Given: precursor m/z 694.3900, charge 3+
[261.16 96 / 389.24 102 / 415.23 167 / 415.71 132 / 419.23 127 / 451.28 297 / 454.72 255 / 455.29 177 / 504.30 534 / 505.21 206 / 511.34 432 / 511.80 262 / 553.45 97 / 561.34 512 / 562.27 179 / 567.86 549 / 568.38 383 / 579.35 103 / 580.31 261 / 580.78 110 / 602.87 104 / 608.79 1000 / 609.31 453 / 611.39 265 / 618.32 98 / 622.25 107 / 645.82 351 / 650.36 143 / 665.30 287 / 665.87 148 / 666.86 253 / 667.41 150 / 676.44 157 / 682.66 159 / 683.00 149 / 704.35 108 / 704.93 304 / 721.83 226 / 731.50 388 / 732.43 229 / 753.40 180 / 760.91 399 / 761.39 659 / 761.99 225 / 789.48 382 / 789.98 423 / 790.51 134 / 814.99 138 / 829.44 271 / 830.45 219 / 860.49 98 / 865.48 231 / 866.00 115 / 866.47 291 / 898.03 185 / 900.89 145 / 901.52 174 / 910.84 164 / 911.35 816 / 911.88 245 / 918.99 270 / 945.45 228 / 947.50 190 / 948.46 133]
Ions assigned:
| m/z | ion |
|---|---|
| 389.24 | y3 +TIR |
| 504.30 | y4 +D |
| 561.34 | y5 +G |
| 731.50 | y7 +GI |
| 860.49 | y8 +E |
| 947.50 | y9 +S |
| 567.86 | b9 2+ |
| 611.39 | b10 2+ +S |
| 704.35 | b12 2+ +EG |
| 761.39 | b13 2+ +I |
| 789.48 | b14 2+ +G |
| 505.21 | y4 iso1 |
| 732.43 | y7 iso1 |
| 948.46 | y9 iso1 |
Peptide: [TMTpro]-SAVAFGALLSEGIGDTIR
P(correct): 90%
Monoisotopic mass: 2080.1489 Da; Matched intensity: 27%; Bonds covered: 7 of 17; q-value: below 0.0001; Protein's organism: Streptomyces formicae; Precursor neutral mass: 2080.148 Da; Residues the ladder does not order: S1-L9, T16-R18

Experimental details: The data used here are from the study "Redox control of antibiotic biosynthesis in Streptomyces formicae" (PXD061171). Source organism: Streptomyces formicae. Sample details: material: whole-cell biomass; medium: SFM agar; time: 5 days growth. The sample was digested using trypsin. The mass spectrometer used was Orbitrap Eclipse, with CID as the fragmentation method. Fragment m/z values are accurate only to about 0.5.